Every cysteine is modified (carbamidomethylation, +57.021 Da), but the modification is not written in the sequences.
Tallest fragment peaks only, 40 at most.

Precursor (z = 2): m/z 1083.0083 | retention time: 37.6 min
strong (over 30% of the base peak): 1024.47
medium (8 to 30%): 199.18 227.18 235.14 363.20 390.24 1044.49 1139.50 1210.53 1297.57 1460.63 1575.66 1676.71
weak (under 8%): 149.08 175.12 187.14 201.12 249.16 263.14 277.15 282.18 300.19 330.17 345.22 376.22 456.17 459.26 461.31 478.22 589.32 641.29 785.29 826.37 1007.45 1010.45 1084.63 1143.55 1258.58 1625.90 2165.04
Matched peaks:
y1 175.12
y3 363.20
y4 478.22
y5 641.29
y7 826.37
y9 1024.47
y10 1139.50
y11 1210.53
y12 1297.57
y13 1460.63
y14 1575.66
y15 1676.71
b2 227.18
b3 390.24
y9-NH3 1007.45
a2 199.18
internal-VT 201.12
internal-YV-CO 235.14
internal-LY-CO 249.16
internal-YV 263.14
internal-LY 277.15
internal-LYV 376.22
Best match: ILYVTDYSADPTGQYDSTR, confident
Modifications: none
Formula: C95H141N23O35
Monoisotopic mass: 2163.9960 Da
Mass error: +2.8 ppm
Explained intensity: 77%
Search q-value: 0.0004
Observed mass: 2164.002 Da
Stretches of unproven order: P11-T12, G13-Q14, S17-T18

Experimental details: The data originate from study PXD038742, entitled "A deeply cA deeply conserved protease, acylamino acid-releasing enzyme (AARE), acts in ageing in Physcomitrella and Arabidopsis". The sample: organism: Physcomitrella patens. The protease used was trypsin. The data come from Q Exactive.